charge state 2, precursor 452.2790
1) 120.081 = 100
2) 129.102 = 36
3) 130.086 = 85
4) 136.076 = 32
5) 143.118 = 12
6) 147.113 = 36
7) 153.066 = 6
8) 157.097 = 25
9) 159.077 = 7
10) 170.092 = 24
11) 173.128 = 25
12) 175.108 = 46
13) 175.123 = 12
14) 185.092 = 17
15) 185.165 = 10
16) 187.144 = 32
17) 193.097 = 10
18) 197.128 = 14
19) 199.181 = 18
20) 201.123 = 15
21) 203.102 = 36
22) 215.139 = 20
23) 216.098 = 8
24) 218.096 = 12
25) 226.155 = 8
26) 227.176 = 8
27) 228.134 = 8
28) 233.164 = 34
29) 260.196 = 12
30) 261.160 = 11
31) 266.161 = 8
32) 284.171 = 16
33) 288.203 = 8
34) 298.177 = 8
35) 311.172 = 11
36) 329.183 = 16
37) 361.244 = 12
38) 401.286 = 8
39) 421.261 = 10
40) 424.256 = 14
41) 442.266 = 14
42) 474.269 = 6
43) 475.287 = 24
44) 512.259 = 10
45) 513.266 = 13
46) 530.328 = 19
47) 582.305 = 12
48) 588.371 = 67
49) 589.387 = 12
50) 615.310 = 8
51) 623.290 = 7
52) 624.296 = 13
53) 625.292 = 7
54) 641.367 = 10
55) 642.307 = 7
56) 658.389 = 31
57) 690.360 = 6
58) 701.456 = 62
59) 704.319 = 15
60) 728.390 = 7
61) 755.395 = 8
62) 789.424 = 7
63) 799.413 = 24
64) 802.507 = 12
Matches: {"TTILNTIK": "99%"}
Mods: none | Calculated monoisotopic mass: 902.5437 Da | Precursor neutral mass: 902.543 Da | Order not fixed by the main ion series: none
Interpreted peaks:
1) 120.081 = 100 none
2) 129.102 = 36 y1-H2O+
3) 130.086 = 85 y1-NH3+
4) 136.076 = 32 none
5) 143.118 = 12 none
6) 147.113 = 36 y1+
7) 153.066 = 6 none
8) 157.097 = 25 none
9) 159.077 = 7 none
10) 170.092 = 24 none
11) 173.128 = 25 none
12) 175.108 = 46 a2+
13) 175.123 = 12 none
14) 185.092 = 17 b2-H2O+
15) 185.165 = 10 none
16) 187.144 = 32 none
17) 193.097 = 10 none
18) 197.128 = 14 none
19) 199.181 = 18 none
20) 201.123 = 15 none
21) 203.102 = 36 b2+
22) 215.139 = 20 none
23) 216.098 = 8 none
24) 218.096 = 12 none
25) 226.155 = 8 none
26) 227.176 = 8 none
27) 228.134 = 8 none
28) 233.164 = 34 none
29) 260.196 = 12 y2+
30) 261.160 = 11 none
31) 266.161 = 8 none
32) 284.171 = 16 none
33) 288.203 = 8 none
34) 298.177 = 8 b3-H2O+
35) 311.172 = 11 int LNT-H2O
36) 329.183 = 16 int LNT
37) 361.244 = 12 y3+
38) 401.286 = 8 none
39) 421.261 = 10 none
40) 424.256 = 14 none
41) 442.266 = 14 int TILN
42) 474.269 = 6 none
43) 475.287 = 24 y4+
44) 512.259 = 10 none
45) 513.266 = 13 none
46) 530.328 = 19 none
47) 582.305 = 12 none
48) 588.371 = 67 y5+
49) 589.387 = 12 none
50) 615.310 = 8 none
51) 623.290 = 7 none
52) 624.296 = 13 none
53) 625.292 = 7 none
54) 641.367 = 10 none
55) 642.307 = 7 none
56) 658.389 = 31 none
57) 690.360 = 6 none
58) 701.456 = 62 y6+
59) 704.319 = 15 none
60) 728.390 = 7 none
61) 755.395 = 8 none
62) 789.424 = 7 none
63) 799.413 = 24 none
64) 802.507 = 12 y7+

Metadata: Recorded for this sample: organism: Metallosphaera javensis; material: whole cells; treatment: none (host monoculture). Proteins were proteolysed with trypsin. Run on Orbitrap Exploris 480, fragmented with HCD.